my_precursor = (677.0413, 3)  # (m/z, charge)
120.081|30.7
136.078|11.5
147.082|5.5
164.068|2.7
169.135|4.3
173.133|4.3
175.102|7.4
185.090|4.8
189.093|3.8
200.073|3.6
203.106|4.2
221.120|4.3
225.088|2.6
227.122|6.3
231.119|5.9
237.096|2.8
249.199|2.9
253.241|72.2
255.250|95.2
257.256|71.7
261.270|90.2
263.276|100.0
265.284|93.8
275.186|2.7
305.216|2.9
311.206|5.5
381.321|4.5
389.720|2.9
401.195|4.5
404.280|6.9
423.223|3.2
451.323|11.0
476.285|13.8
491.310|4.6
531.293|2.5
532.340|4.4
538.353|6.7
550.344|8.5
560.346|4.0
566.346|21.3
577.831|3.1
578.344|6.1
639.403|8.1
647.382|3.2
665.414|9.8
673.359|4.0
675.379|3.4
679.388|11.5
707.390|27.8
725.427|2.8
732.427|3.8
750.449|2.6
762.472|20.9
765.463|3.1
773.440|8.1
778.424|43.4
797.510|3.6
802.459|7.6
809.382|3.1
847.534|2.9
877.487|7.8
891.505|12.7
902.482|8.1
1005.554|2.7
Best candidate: [TMTpro]-VSSEAINFDPVDK[TMTpro] (very strong)
Calculated mass: 2028.1025 Da
Intensity explained: 24%
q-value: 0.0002
From protein: Interleukin-6 receptor subunit beta (Il6st, G3HHX0)
Protein's organism: Cricetulus griseus
Order not fixed by the main ion series: none
Identified fragments:
120.081|30.7 F immonium
136.078|11.5 ?
147.082|5.5 ?
164.068|2.7 ?
169.135|4.3 ?
173.133|4.3 ?
175.102|7.4 ?
185.090|4.8 ?
189.093|3.8 ?
200.073|3.6 ?
203.106|4.2 ?
221.120|4.3 ?
225.088|2.6 ?
227.122|6.3 ?
231.119|5.9 ?
237.096|2.8 ?
249.199|2.9 ?
253.241|72.2 ?
255.250|95.2 ?
257.256|71.7 ?
261.270|90.2 ?
263.276|100.0 ?
265.284|93.8 ?
275.186|2.7 ?
305.216|2.9 tag ion
311.206|5.5 ?
381.321|4.5 ?
389.720|2.9 ?
401.195|4.5 ?
404.280|6.9 b1
423.223|3.2 ?
451.323|11.0 y1
476.285|13.8 ?
491.310|4.6 b2
531.293|2.5 ?
532.340|4.4 ?
538.353|6.7 ?
550.344|8.5 a3
560.346|4.0 b3-H2O
566.346|21.3 y2
577.831|3.1 ?
578.344|6.1 b3
639.403|8.1 ?
647.382|3.2 ?
665.414|9.8 y3
673.359|4.0 ?
675.379|3.4 ?
679.388|11.5 a4
707.390|27.8 b4
725.427|2.8 ?
732.427|3.8 ?
750.449|2.6 ?
762.472|20.9 y4
765.463|3.1 ?
773.440|8.1 ?
778.424|43.4 b5
797.510|3.6 ?
802.459|7.6 ?
809.382|3.1 ?
847.534|2.9 ?
877.487|7.8 y5
891.505|12.7 b6
902.482|8.1 ?
1005.554|2.7 b7

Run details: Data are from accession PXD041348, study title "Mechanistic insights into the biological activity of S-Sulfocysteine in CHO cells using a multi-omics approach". The sample material stems from Cricetulus griseus. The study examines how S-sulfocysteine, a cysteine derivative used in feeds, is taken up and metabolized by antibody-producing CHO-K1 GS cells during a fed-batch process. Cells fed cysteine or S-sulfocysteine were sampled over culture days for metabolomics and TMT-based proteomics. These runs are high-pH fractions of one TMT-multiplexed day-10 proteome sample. Recorded for this sample: run type: fraction series; strain: CHO-K1 GS; material: cells; extract: tryptic peptides, high pH reversed-phase fraction; fraction: fraction 2. The sample was digested using trypsin. Spectra from timsTOF Pro.